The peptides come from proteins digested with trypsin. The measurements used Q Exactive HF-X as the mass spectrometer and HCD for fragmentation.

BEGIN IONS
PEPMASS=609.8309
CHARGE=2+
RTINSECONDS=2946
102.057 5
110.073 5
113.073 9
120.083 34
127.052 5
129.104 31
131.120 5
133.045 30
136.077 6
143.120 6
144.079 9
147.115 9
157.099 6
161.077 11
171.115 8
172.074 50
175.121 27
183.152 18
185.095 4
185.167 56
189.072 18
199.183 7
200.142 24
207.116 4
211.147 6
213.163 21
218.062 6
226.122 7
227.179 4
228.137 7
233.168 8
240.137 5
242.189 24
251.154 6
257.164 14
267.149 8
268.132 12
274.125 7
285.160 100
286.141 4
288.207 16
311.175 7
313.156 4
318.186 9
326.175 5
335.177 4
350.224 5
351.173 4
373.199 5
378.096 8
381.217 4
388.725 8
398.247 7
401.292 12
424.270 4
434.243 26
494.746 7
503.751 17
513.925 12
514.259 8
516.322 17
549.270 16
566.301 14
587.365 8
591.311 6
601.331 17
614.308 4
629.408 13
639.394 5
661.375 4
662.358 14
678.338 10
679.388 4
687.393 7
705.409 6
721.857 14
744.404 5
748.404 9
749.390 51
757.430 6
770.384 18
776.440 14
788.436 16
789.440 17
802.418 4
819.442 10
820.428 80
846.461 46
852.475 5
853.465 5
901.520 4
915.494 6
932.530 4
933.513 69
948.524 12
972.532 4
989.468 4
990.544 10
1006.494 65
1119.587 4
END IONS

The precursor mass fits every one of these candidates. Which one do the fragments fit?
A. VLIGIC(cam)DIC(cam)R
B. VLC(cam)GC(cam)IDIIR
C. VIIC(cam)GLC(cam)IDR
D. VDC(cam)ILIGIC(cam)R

Selected: B, VLC(cam)GC(cam)IDIIR. Matched fragment ions of the b and y series: 5 for A, 11 for B, 5 for C and 2 for D.

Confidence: 99%
Peak assignments: 133.045 Imm-C(cam); 175.121 y1; 185.167 a2; 213.163 b2; 288.207 y2; 373.199 b3; 378.096 internal C(cam)GC(cam); 401.292 y3; 494.746 y8-H2O++; 503.751 y8++; 516.322 y4; 629.408 y5; 789.440 y6; 846.461 y7; 989.468 y8-NH3; 1006.494 y8; 1119.587 y9